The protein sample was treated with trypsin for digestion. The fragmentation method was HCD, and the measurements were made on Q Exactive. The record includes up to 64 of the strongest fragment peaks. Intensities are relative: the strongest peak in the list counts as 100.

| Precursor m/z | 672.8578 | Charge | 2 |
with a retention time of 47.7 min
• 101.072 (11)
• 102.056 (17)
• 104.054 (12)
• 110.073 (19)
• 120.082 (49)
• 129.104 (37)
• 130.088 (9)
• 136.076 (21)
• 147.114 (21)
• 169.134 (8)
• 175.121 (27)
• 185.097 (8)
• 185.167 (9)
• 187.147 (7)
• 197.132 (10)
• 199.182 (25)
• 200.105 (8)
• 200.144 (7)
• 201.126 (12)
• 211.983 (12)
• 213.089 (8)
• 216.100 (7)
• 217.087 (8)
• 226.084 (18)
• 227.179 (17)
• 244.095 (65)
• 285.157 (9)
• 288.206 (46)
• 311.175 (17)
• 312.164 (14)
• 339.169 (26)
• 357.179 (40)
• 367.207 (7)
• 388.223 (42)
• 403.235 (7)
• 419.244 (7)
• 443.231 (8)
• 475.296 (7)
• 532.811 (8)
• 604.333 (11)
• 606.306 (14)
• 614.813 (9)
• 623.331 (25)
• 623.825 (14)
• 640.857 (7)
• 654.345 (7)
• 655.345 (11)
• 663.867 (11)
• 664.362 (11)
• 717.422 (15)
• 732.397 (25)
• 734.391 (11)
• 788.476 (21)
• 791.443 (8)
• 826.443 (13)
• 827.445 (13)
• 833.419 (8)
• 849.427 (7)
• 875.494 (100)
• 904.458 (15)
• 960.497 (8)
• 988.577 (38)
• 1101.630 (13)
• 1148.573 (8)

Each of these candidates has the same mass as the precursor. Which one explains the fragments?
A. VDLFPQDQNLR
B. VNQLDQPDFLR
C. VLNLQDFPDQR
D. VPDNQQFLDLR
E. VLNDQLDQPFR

D

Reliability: confident
Fragment ions:
y1 +R 175.121
y2 +L 288.206
y3 +D 403.235
y6 +QFL 791.443
y9 +DNQ 1148.573
y10²⁺ +P 623.331
b2 +VP 197.132
b3 +D 312.164
y10-NH3²⁺ 614.813
a2 169.134
Q immonium 101.072
F immonium 120.082
Likely co-fragmented peptide: ENLISALEEAKK, 2+, precursor 672.88. Ions: y1 147.114, b2 244.095, b3 357.179, y4 475.296, y6 717.422, y8 875.494, y9 988.577